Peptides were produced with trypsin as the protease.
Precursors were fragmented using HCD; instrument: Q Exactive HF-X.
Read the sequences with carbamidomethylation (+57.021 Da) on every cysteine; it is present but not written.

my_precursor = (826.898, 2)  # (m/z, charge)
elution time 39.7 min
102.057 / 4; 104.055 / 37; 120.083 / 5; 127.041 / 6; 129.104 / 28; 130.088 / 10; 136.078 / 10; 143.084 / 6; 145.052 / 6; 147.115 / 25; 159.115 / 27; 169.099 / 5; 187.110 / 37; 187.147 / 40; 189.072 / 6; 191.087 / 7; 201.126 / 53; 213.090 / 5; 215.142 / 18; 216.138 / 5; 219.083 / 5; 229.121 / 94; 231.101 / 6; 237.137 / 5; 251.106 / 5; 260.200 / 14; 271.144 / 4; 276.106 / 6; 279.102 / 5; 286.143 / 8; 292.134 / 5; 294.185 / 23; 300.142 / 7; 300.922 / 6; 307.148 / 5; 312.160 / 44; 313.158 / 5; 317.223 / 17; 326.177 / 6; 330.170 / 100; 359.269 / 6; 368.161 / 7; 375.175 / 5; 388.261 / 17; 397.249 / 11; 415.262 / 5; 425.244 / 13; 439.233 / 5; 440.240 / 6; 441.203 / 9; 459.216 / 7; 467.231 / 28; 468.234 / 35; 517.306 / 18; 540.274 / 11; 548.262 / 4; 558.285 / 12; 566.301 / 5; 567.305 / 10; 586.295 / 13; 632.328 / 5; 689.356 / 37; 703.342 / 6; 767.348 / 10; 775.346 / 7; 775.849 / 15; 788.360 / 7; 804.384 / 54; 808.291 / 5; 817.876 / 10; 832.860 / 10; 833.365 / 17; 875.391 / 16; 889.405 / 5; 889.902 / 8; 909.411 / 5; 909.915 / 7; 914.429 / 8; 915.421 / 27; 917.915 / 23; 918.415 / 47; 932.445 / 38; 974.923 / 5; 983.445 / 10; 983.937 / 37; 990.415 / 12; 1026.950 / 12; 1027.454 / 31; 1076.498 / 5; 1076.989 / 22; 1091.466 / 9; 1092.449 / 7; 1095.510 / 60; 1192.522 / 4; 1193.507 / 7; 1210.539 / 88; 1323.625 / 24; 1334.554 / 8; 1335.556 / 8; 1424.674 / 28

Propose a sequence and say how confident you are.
{"VETLDYQDGDEAGIK": "almost certain, 99%"}

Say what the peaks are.
102.057 immonium E, 129.104 y1-H2O, 130.088 y1-NH3, 136.078 immonium Y, 147.115 y1, 187.147 int(TL-CO), 201.126 a2, 213.090 int(ET-H2O), 215.142 int(TL), 229.121 b2, 231.101 int(ET), 251.106 int(DY-CO), 260.200 y2, 279.102 int(DY), 292.134 int(YQ), 312.160 b3-H2O, 317.223 y3, 330.170 b3, 388.261 y4, 425.244 b4-H2O, 459.216 int(ETLD), 517.306 y5, 540.274 b5-H2O, 548.262 y10²⁺, 558.285 b5, 632.328 y6, 689.356 y7, 703.342 b6-H2O, 804.384 y8, 914.429 y9-H2O, 915.421 y9-NH3, 932.445 y9, 1095.510 y10, 1192.522 y11-H2O, 1193.507 y11-NH3, 1210.539 y11, 1323.625 y12, 1424.674 y13